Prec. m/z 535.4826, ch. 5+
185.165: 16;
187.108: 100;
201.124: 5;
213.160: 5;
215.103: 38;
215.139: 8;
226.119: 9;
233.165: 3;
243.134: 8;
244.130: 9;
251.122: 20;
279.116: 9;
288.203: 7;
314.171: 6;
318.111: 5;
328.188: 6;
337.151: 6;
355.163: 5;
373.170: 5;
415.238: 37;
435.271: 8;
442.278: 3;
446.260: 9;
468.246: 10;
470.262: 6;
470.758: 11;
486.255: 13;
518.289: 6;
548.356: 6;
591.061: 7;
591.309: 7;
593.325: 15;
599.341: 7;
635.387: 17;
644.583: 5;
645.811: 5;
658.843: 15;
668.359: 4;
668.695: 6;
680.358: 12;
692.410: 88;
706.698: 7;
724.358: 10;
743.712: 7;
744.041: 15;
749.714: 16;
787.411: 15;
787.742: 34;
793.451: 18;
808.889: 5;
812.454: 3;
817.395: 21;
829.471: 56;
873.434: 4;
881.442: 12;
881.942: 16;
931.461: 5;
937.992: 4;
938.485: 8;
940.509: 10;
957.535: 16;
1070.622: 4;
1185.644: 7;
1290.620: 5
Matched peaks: 288.203 y2; 435.271 y3; 548.356 y4; 635.387 y5; 692.410 y6; 829.471 y7; 415.238 y7 2+; 957.535 y8; 1185.644 y10; 593.325 y10 2+; 658.843 y11 2+; 724.358 y12 2+; 817.395 y14 2+; 881.442 y15 2+; 937.992 y16 2+; 668.359 y17 3+; 706.698 y18 3+; 749.714 y19 3+; 787.411 y20 3+; 215.103 b2; 314.171 b3; 940.509 y8-NH3; 470.262 y8-H2O 2+; 470.758 y8-NH3 2+; 808.889 y14-NH3 2+; 187.108 a2; 185.165 internal VI-CO; 201.124 internal SL; 213.160 internal VI; 215.139 internal IE-CO; 243.134 internal IE; 244.130 internal DK; 318.111 internal GEM; 328.188 internal DVI; 355.163 internal EDK-H2O; 373.170 internal EDK; 486.255 internal IEDK; 668.695 y17 3+ isotope; 787.742 y20 3+ isotope; 881.942 y15 2+ isotope
Peptide: VDVIEDKLKGEMMDLQHGSLFLR
Match probability: 99%
Monoisotopic mass: 2672.3666 Da | Precursor error: +3.7 ppm | Intensity explained: 78% | Backbone bonds with an ion: 18 of 22 | From protein: L-lactate dehydrogenase A chain (LDHA, P00338) | Neutral mass: 2672.377 Da

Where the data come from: Biological source: Homo sapiens. The sample: material: colon mucosa biopsy (sigmoid); clinical group: ulcerative colitis (non-inflamed tissue); method: nanoLC C18, Q Exactive Plus, positive DDA, label-free. Fragmentation was carried out by HCD.